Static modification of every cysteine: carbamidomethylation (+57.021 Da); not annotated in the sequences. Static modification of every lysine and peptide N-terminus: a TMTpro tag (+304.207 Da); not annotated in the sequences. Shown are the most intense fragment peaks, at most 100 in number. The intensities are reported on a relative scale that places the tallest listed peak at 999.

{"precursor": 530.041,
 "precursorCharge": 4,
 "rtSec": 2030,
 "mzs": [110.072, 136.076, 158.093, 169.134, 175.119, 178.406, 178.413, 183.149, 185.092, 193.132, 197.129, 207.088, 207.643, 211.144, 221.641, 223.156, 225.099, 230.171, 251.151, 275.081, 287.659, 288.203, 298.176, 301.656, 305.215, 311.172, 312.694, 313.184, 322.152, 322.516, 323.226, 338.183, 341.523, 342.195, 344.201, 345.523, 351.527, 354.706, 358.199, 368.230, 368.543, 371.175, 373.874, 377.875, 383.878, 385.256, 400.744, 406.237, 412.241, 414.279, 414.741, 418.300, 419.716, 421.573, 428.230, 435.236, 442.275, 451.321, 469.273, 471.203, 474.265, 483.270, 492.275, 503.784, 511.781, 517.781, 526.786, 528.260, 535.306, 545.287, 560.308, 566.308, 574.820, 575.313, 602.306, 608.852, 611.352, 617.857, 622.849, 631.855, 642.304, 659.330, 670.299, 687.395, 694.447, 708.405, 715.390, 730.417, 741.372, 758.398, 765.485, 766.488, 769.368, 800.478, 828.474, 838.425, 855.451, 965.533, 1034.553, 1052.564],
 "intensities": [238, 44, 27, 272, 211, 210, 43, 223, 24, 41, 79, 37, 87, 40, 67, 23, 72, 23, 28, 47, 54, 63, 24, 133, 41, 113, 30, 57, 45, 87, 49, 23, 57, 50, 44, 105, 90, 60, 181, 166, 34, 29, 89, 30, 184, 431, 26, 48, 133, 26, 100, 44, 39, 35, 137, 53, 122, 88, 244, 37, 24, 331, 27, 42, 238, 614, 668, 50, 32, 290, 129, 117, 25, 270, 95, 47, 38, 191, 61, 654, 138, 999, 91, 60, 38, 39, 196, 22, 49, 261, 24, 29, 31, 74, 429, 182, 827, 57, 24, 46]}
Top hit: HCLLHSPIPVNCPIR
Estimated confidence: 0.99
Modified residues: only the fixed ones; Molecular formula: C87[13C]7H154N26[15N]2O23S2; Calculated monoisotopic mass: 2116.1359 Da; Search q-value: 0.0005; Taxon: Homo sapiens; Observed mass: 2116.135 Da; Specificity: one end was not made by the enzyme
Ion assignments:
| m/z | ion |
|---|---|
| 175.119 | y1 |
| 288.203 | y2 |
| 385.256 | y3 |
| 193.132 | y3^2 |
| 545.287 | y4 |
| 659.330 | y5 |
| 758.398 | y6 |
| 855.451 | y7 |
| 428.230 | y7^2 |
| 442.275 | b1 |
| 221.641 | b1^2 |
| 602.306 | b2 |
| 301.656 | b2^2 |
| 715.390 | b3 |
| 358.199 | b3^2 |
| 828.474 | b4 |
| 414.741 | b4^2 |
| 965.533 | b5 |
| 483.270 | b5^2 |
| 322.516 | b5^3 |
| 1052.564 | b6 |
| 526.786 | b6^2 |
| 351.527 | b6^3 |
| 575.313 | b7^2 |
| 383.878 | b7^3 |
| 631.855 | b8^2 |
| 421.573 | b8^3 |
| 158.093 | y1-NH3 |
| 368.230 | y3-NH3 |
| 528.260 | y4-NH3 |
| 642.304 | y5-NH3 |
| 741.372 | y6-NH3 |
| 838.425 | y7-NH3 |
| 419.716 | y7-NH3^2 |
| 474.265 | b5-H2O^2 |
| 1034.553 | b6-H2O |
| 517.781 | b6-H2O^2 |
| 566.308 | b7-H2O^2 |
| 622.849 | b8-H2O^2 |
| 414.279 | a1 |
| 687.395 | a3 |
| 800.478 | a4 |
| 169.134 | internal PV-CO |
| 183.149 | internal PI-CO |
| 185.092 | internal SP |
| 197.129 | internal PV |
| 207.088 | internal HS-H2O |
| 211.144 | internal PI |
| 223.156 | internal LH-CO |
| 225.099 | internal HS |
| 251.151 | internal LH |
| 275.081 | internal NC |
| 298.176 | internal SPI |
| 311.172 | internal PVN |
| 322.152 | internal HSP |
| 338.183 | internal LHS |
| 371.175 | internal CPI |
| 435.236 | internal LHSP |
| 471.203 | internal PVNC |
| 110.072 | imm(H) |
| 305.215 | cleaved tag |

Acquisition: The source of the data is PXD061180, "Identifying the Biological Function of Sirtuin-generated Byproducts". Species sampled: Homo sapiens. Digestion of the proteins employed trypsin. Data were collected with HCD fragmentation on Orbitrap Fusion Lumos.